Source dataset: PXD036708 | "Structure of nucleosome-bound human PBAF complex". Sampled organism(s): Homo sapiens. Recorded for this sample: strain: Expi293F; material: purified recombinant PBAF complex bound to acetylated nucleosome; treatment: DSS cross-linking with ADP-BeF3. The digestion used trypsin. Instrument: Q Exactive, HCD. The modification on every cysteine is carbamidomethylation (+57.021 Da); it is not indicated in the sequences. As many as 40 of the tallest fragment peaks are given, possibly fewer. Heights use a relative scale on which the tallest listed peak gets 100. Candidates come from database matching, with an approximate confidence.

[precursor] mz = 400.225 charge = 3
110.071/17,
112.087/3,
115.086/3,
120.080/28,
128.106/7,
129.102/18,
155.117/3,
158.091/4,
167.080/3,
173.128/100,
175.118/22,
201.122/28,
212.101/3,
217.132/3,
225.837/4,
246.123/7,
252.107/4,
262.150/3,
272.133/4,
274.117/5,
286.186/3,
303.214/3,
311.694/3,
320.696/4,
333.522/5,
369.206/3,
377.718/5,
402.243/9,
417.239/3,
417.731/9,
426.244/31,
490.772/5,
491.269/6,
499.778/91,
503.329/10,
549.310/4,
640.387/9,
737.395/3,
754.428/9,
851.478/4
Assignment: TVFPNHTVKR
Estimated probability: 0.99
Modified residues: none
Molecular formula: C54H87N17O14
Theoretical neutral mass: 1197.6618 Da
Share of listed intensity explained: 86%
Cleavages seen: 8 of 9
Protein's organism: Homo sapiens
Stretches of unproven order: T7-V8
Peak assignments: 173.128 is a2, 499.778 is y8²⁺, 426.244 is y7²⁺, 120.080 is imm F, 201.122 is b2, 175.118 is y1, 110.071 is imm H, 503.329 is y4, 640.387 is y5, 754.428 is y6, 417.731 is y7-NH3²⁺, 491.269 is y8-NH3²⁺, 377.718 is y6²⁺, 333.522 is y8³⁺, 490.772 is y8-H2O²⁺, 320.696 is y5²⁺, 851.478 is y7, 252.107 is int. NH, 158.091 is y1-NH3, 549.310 is y9²⁺, 311.694 is y5-H2O²⁺, 212.101 is int. PN, 286.186 is y2-NH3, 737.395 is y6-NH3, 417.239 is y7-H2O²⁺, 112.087 is imm R-NH3, 369.206 is y6-NH3²⁺, 303.214 is y2